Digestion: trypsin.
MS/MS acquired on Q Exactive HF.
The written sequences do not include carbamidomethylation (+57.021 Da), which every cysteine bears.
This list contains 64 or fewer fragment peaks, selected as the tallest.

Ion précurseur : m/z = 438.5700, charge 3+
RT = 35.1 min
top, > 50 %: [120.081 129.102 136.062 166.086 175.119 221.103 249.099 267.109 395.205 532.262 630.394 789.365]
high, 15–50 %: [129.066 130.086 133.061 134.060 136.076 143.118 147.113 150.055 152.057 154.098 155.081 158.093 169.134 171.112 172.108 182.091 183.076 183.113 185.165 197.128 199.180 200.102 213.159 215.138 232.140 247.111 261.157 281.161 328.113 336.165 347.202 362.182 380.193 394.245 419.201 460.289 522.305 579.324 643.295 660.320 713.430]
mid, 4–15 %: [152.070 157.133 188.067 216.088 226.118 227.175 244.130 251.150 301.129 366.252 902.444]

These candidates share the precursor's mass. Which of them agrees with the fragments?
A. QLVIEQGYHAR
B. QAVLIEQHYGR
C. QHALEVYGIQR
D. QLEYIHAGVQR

QAVLIEQHYGR (B). Per candidate, the matched b and y ions number 1 for A, 8 for B, 1 for C and 1 for D.

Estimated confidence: 99%
What each peak is: Y immonium = 136.076; y1-NH3 = 158.093; a2 = 172.108; y1 = 175.119; b2-H2O = 182.091; b2-NH3 = 183.076; b2 = 200.102; y2 = 232.140; b3-H2O = 281.161; b4-H2O = 394.245; y3 = 395.205; y4 = 532.262; y5-NH3 = 643.295; y5 = 660.320; y6 = 789.365; y7 = 902.444